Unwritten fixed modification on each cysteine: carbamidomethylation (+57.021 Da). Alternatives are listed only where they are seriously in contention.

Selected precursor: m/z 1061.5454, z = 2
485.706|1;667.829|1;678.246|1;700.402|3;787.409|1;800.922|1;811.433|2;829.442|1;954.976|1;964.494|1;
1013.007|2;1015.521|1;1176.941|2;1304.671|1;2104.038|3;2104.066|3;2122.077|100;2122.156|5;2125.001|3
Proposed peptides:
#1 VPFLDKEFMDIAMNLNPK | 60%
Observed mass: 2121.076 Da
Fragment assignments:
485.706|1 "?";667.829|1 "?";678.246|1 "?";700.402|3 "b6";787.409|1 "y7";800.922|1 "?";811.433|2 "b7-H2O";829.442|1 "b7";954.976|1 "y16-NH3^2+";964.494|1 "?";
1013.007|2 "?";1015.521|1 "y9";1176.941|2 "?";1304.671|1 "?";2104.038|3 "?";2104.066|3 "?";2122.077|100 "precursor";2122.156|5 "?";2125.001|3 "?"

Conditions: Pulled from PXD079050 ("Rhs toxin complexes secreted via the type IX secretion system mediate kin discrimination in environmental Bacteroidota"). Organism: Chryseobacterium nematophagum. Sample conditions: material: culture supernatant (secreted proteins); genotype: wild type; time: overnight culture; extract: TCA precipitation. The proteins underwent trypsin digestion. The measurements were made on timsTOF HT.